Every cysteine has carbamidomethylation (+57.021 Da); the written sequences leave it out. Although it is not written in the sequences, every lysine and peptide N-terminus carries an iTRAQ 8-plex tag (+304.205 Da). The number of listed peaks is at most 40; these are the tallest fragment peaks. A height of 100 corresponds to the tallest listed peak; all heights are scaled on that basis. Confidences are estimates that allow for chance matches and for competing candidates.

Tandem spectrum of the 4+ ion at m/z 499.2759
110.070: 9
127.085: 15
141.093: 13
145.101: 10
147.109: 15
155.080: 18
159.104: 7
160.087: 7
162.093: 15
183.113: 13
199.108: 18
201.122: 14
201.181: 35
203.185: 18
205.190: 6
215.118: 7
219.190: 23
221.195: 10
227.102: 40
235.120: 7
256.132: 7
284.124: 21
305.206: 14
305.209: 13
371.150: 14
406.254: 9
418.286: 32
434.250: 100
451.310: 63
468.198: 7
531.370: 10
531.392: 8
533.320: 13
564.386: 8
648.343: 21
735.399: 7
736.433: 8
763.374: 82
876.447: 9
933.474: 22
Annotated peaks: GP-CO internal = 127.085; GP internal = 155.080; PE internal = 227.102; cleaved tag = 305.209; a1 = 406.254; b1 = 434.250; y1 = 451.310; b2 = 533.320; y2 = 564.386; b3 = 648.343; y4 = 736.433; b4 = 763.374; b5 = 876.447; b6 = 933.474
Assignment: EVDDLGPEVGDIK
How sure: secure
PTMs: only the fixed ones
Elemental formula: C73[13C]14H144N20[15N]2O30
Error: -4.2 ppm
Share of listed intensity explained: 55%
Backbone bonds with an ion: 9 of 12
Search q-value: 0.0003
From protein: ATP-dependent RNA helicase DHX15 (Dhx15, O35286)
Precursor neutral mass: 1993.074 Da
Order not fixed by the main ion series: P7-V9, G10-D11

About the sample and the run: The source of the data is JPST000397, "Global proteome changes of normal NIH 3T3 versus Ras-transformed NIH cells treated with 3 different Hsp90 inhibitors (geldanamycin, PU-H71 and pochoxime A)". Sample origin: Mus musculus. The sample: material: cultured fibroblast cells; time: 24 h treatment; medium: DMEM with 10% fetal bovine serum; mixed in run: normal NIH-3T3 and Ras-transformed NIH-3T3 cells treated with vehicle (DMSO), geldanamycin, PU-H71 or pochoxime A. Protease for the digest: trypsin. The measurements were made on TripleTOF 5600.